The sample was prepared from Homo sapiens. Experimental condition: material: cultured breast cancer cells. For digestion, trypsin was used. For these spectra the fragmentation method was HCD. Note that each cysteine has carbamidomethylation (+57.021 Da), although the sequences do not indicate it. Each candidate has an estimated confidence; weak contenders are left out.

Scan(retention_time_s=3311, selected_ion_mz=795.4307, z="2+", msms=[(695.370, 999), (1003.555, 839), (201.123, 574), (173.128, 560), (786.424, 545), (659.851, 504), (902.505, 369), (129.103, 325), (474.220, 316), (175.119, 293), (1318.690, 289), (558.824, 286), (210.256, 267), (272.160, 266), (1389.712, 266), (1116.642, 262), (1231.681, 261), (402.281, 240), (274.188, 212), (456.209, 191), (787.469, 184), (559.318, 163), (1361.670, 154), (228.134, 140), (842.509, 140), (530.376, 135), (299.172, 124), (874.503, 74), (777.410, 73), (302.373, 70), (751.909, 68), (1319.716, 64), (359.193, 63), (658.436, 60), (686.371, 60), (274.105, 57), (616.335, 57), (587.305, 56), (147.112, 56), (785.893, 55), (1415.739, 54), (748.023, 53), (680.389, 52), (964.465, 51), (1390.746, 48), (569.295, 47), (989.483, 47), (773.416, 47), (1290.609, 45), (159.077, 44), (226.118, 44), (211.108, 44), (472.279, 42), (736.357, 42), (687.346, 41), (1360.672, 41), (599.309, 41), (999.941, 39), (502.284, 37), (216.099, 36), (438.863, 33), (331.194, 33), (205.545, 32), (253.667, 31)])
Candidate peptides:
  SLASDITDEQKKVR | almost certain, 99%
Modified residues: none
Elemental formula: C66H116N20O25
Mass error: +3.0 ppm
Species: Homo sapiens
Observed mass: 1588.847 Da
Residues whose order the peaks leave open: none
Peaks accounted for: {"y1": 175.119, "y2": 274.188, "y3": 402.281, "y4": 530.376, "y5": 658.436, "y6": 787.469, "y7": 902.505, "y8": 1003.555, "y8^2": 502.284, "y9": 1116.642, "y9^2": 558.824, "y10": 1231.681, "y10^2": 616.335, "y11": 1318.690, "y11^2": 659.851, "y12^2": 695.370, "y13^2": 751.909, "b2": 201.123, "b3": 272.160, "b4": 359.193, "b5": 474.220, "b6": 587.305, "b13": 1415.739, "y12-H2O^2": 686.371, "b5-H2O": 456.209, "b6-H2O": 569.295, "a2": 173.128, "prec-H2O^2": 786.424, "internal AS": 159.077, "internal ASD": 274.105}